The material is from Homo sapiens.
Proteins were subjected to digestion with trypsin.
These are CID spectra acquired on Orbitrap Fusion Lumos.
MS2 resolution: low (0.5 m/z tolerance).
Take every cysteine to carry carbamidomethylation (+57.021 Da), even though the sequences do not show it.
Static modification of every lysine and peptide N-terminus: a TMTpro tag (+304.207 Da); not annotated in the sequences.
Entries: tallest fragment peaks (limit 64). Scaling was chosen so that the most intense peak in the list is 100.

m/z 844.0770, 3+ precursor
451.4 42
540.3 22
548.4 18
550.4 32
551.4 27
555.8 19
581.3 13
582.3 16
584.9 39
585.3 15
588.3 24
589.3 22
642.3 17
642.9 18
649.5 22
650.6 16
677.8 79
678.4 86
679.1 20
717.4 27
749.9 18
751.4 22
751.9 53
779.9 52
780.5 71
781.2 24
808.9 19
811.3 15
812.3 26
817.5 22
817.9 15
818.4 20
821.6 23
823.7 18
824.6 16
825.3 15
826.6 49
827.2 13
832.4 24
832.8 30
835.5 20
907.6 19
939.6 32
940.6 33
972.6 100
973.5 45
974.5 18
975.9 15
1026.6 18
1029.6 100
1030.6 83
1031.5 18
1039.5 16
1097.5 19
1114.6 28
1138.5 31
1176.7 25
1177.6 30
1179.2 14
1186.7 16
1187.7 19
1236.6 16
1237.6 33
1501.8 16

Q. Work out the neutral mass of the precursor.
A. 2529.209 Da, where the mass equals 3 times (m/z − 1.00728).

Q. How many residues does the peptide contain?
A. Residue count: 21.

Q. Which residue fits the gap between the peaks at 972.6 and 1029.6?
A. The separation is 57.0, consistent with glycine (G) at residue mass 57.0.

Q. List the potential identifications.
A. MFQEVSAADAFGPGTEGQVER
Confidence in the match: near certain, 99%
Could also be: none in contention

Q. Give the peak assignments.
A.
1029.6  y10
972.6  y9
1030.6  y10 isotope
677.8  b10++
751.9  b11++
779.9  b12++
973.5  y9 isotope
584.9  b8++
939.6  b5
717.4  y6
1176.7  y11
588.3  y5
1097.5  b7
907.6  b15++
1026.6  b6
1501.8  b11

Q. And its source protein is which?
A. Interleukin-6 receptor subunit beta (IL6ST, P40189), residues 867 to 887.